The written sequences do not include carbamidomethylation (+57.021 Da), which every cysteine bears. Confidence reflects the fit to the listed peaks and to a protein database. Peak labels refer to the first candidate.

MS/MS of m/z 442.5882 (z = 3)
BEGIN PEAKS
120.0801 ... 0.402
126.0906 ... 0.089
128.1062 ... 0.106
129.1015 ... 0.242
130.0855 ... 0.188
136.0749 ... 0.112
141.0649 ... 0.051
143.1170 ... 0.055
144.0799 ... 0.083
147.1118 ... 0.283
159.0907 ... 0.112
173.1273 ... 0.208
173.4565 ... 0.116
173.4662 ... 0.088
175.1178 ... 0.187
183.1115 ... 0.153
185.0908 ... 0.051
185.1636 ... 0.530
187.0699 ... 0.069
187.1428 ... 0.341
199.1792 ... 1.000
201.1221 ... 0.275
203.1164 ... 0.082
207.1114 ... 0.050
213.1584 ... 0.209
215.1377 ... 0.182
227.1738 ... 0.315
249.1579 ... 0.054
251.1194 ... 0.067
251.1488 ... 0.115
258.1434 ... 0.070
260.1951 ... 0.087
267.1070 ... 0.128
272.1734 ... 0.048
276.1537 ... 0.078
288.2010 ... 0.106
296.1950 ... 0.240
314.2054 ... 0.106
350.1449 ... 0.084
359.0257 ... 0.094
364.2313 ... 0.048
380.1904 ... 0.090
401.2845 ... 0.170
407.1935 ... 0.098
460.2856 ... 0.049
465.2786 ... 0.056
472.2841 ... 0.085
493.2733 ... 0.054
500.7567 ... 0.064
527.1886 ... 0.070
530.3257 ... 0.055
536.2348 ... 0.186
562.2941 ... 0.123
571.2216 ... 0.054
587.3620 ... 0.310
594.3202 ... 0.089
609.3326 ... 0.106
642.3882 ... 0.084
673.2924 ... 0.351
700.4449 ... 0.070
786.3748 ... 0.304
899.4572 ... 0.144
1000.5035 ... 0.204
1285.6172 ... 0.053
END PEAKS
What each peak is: y1 (147.1118), y2 (276.1537), y3 (407.1935), y4 (536.2348), y5 (673.2924), y6 (786.3748), y7 (899.4572), y8 (1000.5035), y8++ (500.7567), b2 (227.1738), b8++ (460.2856), y1-H2O (129.1015), y1-NH3 (130.0855), y2-H2O (258.1434), a2 (199.1792), int. LVT-H2O (296.1950), int. LVT (314.2054), int. LLH (364.2313), int. LHE (380.1904), int. TLLH (465.2786), int. LLHE (493.2733), int. HEMQ[Deamidated] (527.1886)
Rank 1: ILVTLLHEMQ[Deamidated]K
Estimated probability: 0.99
Mass error: +0.2 ppm
Backbone bonds with an ion: 9 of 10
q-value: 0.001
Neutral mass: 1324.743 Da

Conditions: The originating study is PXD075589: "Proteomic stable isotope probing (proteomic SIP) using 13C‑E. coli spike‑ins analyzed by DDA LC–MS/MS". Conditions of this sample: organism: mouse gut microbiome with Escherichia coli spike-in; material: feces peptides spiked with E. coli peptides; treatment: 13C-labeled E. coli peptide spike-in; dose: 50 atom% 13C. Protease for the digest: trypsin. Fragment spectra were generated by HCD and measured on Orbitrap Fusion.